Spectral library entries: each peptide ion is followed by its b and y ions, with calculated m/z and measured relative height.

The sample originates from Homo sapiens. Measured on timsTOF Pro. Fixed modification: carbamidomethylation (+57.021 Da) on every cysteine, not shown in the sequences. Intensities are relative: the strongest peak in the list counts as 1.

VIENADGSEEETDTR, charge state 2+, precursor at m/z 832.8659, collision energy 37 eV
1) 276.167  1.00 [y_2]
2) 391.194  0.26 [y_3]
3) 456.245  0.37 [b_4]
4) 492.241  0.43 [y_4]
5) 527.282  0.28 [b_5]
6) 621.284  0.28 [y_5]
7) 642.309  0.35 [b_6]
8) 750.326  0.15 [y_6]
9) 786.363  0.25 [b_8]
10) 879.369  0.17 [y_7]
11) 966.401  0.33 [y_8]
12) 1023.423  0.39 [y_9]
13) 1138.449  0.20 [y_10]
14) 1173.491  0.20 [b_11]
15) 1209.487  0.25 [y_11]
16) 1274.538  0.51 [b_12]
17) 1323.530  0.22 [y_12]
18) 1452.572  0.16 [y_13]

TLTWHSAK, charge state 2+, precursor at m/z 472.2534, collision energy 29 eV
1) 215.139  0.84 [b_2]
2) 442.241  0.48 [y_4]
3) 628.320  0.55 [y_5]
4) 729.368  1.00 [y_6]
5) 842.452  0.60 [y_7]

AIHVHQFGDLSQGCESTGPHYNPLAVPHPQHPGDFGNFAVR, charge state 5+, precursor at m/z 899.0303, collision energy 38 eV
1) 274.187  0.24 [y_2]
2) 322.187  0.33 [b_3]
3) 343.690  1.00 [b_6^2]
4) 417.224  0.40 [b_7^2]
5) 503.249  0.96 [b_9^2]
6) 540.267  0.87 [y_10^2]
7) 558.315  0.39 [b_5]
8) 559.791  0.51 [b_10^2]
9) 603.307  0.65 [b_11^2]
10) 606.336  0.51 [y_5]
11) 663.357  0.78 [y_6]
12) 667.336  1.00 [b_12^2]
13) 721.352  0.66 [y_13^2]
14) 775.862  0.72 [b_14^2]
15) 789.882  0.53 [y_14^2]
16) 810.426  0.53 [y_7]
17) 833.442  0.60 [b_7]
18) 838.408  0.99 [y_15^2]
19) 840.383  0.55 [b_15^2]
20) 890.463  0.32 [b_8]
21) 923.461  0.68 [y_17^2]
22) 934.423  0.50 [b_17^2]
23) 982.474  0.06 [y_9]
24) 1005.490  0.86 [b_9]
25) 1011.460  0.61 [b_19^2]
26) 1028.529  0.47 [y_19^2]
27) 1079.990  0.75 [b_20^2]
28) 1085.551  0.86 [y_20^2]
29) 1118.574  0.37 [b_10]
30) 1167.082  0.25 [y_21^2]
31) 1205.606  0.27 [b_11]
32) 1284.138  0.27 [y_23^2]
33) 1333.665  0.20 [b_12]
34) 1344.644  0.50 [y_12]
35) 1441.697  0.61 [y_13]
36) 1550.717  0.37 [b_14]

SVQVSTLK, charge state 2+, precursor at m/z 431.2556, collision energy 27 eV
1) 260.197  1.00 [y_2]
2) 315.166  0.64 [b_3]
3) 361.245  0.61 [y_3]
4) 448.277  0.65 [y_4]
5) 547.345  0.91 [y_5]
6) 675.404  0.90 [y_6]
7) 774.472  0.28 [y_7]

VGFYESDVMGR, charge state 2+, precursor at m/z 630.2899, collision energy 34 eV
1) 232.140  0.17 [y_2]
2) 304.166  0.29 [b_3]
3) 363.181  0.33 [y_3]
4) 462.249  0.48 [y_4]
5) 467.229  0.19 [b_4]
6) 577.276  0.53 [y_5]
7) 596.271  0.08 [b_5]
8) 664.308  1.00 [y_6]
9) 793.351  0.42 [y_7]
10) 956.414  0.41 [y_8]
11) 1085.461  0.15 [b_10]
12) 1103.483  0.24 [y_9]
13) 1160.504  0.35 [y_10]

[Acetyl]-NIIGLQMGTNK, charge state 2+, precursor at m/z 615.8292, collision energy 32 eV
1) 440.250  0.69 [b_4]
2) 553.334  0.38 [b_5]
3) 678.324  1.00 [y_6]
4) 791.408  0.63 [y_7]
5) 848.429  0.46 [y_8]
6) 961.514  0.07 [y_9]

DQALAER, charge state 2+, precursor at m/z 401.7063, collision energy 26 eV
1) 304.162  0.48 [y_2]
2) 375.199  0.44 [y_3]
3) 488.283  0.59 [y_4]
4) 559.320  1.00 [y_5]
5) 687.378  0.53 [y_6]

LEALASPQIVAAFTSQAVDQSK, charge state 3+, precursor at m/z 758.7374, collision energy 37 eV
1) 477.230  0.82 [y_4]
2) 498.292  0.49 [b_5]
3) 555.775  1.00 [y_10^2]
4) 576.299  0.35 [y_5]
5) 585.324  0.29 [b_6]
6) 676.346  0.34 [y_13^2]
7) 775.394  0.42 [y_7]
8) 810.436  0.58 [b_8]
9) 862.427  0.39 [y_8]
10) 963.474  0.31 [y_9]
11) 1110.543  0.49 [y_10]
12) 1181.580  0.33 [y_11]
13) 1252.617  0.42 [y_12]
14) 1311.731  0.31 [b_13]
15) 1351.685  0.25 [y_13]

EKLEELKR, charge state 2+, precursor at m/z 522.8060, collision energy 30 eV
1) 371.229  0.36 [b_3]
2) 545.341  0.83 [y_4]
3) 629.314  0.27 [b_5]
4) 674.383  0.71 [y_5]
5) 742.398  0.45 [b_6]
6) 787.467  1.00 [y_6]

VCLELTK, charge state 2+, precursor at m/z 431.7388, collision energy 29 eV
1) 248.160  0.54 [y_2]
2) 361.245  0.36 [y_3]
3) 490.287  0.33 [y_4]
4) 603.371  1.00 [y_5]
5) 763.402  0.42 [y_6]